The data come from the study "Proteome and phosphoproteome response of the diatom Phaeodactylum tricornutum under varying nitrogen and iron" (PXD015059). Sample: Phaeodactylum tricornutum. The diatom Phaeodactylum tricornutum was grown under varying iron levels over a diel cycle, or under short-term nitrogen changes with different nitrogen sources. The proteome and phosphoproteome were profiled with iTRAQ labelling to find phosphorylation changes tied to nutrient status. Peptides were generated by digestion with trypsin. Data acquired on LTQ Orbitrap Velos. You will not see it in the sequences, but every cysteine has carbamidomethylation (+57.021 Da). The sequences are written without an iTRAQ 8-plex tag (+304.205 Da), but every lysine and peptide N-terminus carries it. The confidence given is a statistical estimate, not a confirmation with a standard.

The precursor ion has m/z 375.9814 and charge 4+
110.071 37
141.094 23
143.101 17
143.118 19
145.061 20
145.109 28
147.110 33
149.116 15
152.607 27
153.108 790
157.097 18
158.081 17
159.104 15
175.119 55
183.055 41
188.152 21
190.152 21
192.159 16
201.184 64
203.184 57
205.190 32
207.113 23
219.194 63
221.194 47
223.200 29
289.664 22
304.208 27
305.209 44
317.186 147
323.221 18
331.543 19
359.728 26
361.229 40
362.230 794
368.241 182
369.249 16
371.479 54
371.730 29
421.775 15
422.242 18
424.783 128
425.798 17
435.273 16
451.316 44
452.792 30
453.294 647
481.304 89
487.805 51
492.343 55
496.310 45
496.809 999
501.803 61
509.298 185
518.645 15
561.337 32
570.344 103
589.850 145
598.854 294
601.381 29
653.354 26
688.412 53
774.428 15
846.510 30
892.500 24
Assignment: GFSGLQKR (firm)
PTMs: only the fixed ones | Molecular formula: C53[13C]14H113N19[15N]2O17 | Precursor mass error: -4.6 ppm | Cleavages seen: 6 of 7 | Species: Phaeodactylum tricornutum | Observed mass: 1499.896 Da | Order not shown by the fragments: Q6-K7
Marked peaks: {"175.119": "y1+", "368.241": "y3++", "424.783": "y4++", "453.294": "y5++", "496.809": "y6++", "331.543": "y6+++", "570.344": "y7++", "362.230": "b1+", "509.298": "b2+", "653.354": "b4+", "359.728": "y3-NH3++", "487.805": "y6-H2O++", "561.337": "y7-H2O++", "481.304": "a2+", "371.479": "prec-H2O++++", "145.061": "internal-SG", "305.209": "tag ion", "371.730": "prec-H2O++++ M+1"}